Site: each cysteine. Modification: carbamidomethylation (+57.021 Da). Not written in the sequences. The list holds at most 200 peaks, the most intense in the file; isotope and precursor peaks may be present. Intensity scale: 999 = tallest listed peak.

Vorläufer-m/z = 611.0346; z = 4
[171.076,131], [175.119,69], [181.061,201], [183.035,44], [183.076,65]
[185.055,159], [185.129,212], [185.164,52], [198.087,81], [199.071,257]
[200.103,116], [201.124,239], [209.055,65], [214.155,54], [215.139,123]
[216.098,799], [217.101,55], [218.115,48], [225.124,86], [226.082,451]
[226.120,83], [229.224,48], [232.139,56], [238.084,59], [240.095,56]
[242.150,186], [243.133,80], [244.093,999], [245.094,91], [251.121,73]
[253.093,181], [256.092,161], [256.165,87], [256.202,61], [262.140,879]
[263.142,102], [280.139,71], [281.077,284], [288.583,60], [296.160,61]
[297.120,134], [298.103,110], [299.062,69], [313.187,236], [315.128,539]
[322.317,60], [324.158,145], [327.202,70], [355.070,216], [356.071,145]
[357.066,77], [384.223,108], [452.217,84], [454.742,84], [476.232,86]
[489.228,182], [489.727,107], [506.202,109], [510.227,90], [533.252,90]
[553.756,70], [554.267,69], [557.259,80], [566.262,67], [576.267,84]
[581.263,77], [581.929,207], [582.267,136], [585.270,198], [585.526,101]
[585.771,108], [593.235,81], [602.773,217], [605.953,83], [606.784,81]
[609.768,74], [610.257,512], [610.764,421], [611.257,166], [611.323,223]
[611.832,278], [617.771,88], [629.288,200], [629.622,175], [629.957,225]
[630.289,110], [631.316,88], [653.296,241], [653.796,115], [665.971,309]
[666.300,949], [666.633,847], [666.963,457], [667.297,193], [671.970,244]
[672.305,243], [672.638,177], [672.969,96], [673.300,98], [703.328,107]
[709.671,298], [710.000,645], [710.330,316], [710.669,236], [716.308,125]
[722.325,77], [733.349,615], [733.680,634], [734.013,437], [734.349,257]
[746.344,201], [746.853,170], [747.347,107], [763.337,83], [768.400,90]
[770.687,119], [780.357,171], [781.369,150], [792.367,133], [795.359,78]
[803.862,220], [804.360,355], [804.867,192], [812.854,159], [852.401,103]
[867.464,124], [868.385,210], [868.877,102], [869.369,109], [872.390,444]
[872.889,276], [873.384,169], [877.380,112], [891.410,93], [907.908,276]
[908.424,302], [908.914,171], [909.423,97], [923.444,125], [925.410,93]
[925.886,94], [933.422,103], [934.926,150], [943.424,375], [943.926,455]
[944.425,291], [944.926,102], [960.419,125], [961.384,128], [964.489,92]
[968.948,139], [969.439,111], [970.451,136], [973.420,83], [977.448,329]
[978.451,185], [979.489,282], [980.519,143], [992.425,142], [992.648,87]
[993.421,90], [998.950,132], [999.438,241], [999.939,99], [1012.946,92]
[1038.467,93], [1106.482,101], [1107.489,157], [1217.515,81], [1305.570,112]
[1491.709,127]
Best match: NEAIQAAHDSVAQEGQCRVDDK
Conf.: 99%
PTMs: only the fixed ones | Chemical formula: C97H157N33O39S | Theoretical neutral mass: 2440.1037 Da | Precursor mass error: +2.3 ppm | Bond coverage: 15 of 21 | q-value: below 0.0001 | Protein match: Ubiquitin carboxyl-terminal hydrolase isozyme L1 (Uchl1, Q9R0P9) | Position in protein: 136-157 | Taxon: Mus musculus | Observed mass: 2440.109 Da
Ions assigned: 244.093 b2, 262.140 y2, 216.098 a2, 710.000 y19^3 13C, 733.680 y20^3 13C, 733.349 y20^3, 315.128 b3, 943.926 y17^2 13C, 226.082 b2-H2O, 872.390 y15^2, 734.013 y20^3 13C2, 943.424 y17^2, 804.360 y14^2 13C, 977.448 y8, 710.330 y19^3 13C2, 709.671 y19^3, 944.425 y17^2 13C2, 872.889 y15^2 13C, 907.908 y16^2, 734.349 y20^3 13C3, 671.970 y18^3, 672.305 y18^3 13C, 653.296 y11^2, 313.187 internal AIQ, 710.669 y19^3 13C3, 629.957 y17^3 13C2, 803.862 y14^2, 185.129 internal AI, 581.929 y15^3, 746.344 y13^2, 629.288 y17^3, 804.867 y14^2 13C2, 242.150 internal IQ, 978.451 y8 13C, 489.228 y8^2, 253.093 internal HD, 672.638 y18^3 13C2, 629.622 y17^3 13C, 746.853 y13^2 13C, 873.384 y15^2 13C2, 934.926 y17-NH3^2, 582.267 y15^3 13C, 297.120 b3-H2O, 792.367 y6, 998.950 y18-NH3^2, 1491.709 y13, 960.419 y8-NH3, 200.103 internal QA, 653.796 y11^2 13C, 1305.570 y11, 630.289 y17^3 13C3, 298.103 b3-NH3, 384.223 internal AIQA, 489.727 y8^2 13C, 933.422 b9-NH3, 944.926 y17^2 13C3, 263.142 y2 13C, 1106.482 y9, 672.969 y18^3 13C3, 245.094 b2 13C, 510.227 b10-H2O^2, 617.771 y10^2, 476.232 y4, 1217.515 y10-NH3, 606.784 precursor-NH3^4, 795.359 y14-NH3^2, 280.139 internal AAH, 553.756 y9^2, 217.101 a2 13C, 214.155 internal IQ-CO

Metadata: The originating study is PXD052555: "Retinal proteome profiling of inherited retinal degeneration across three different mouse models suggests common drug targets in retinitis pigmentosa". The material is from Mus musculus. The digesting enzyme was trypsin. Measured on Q Exactive (HCD).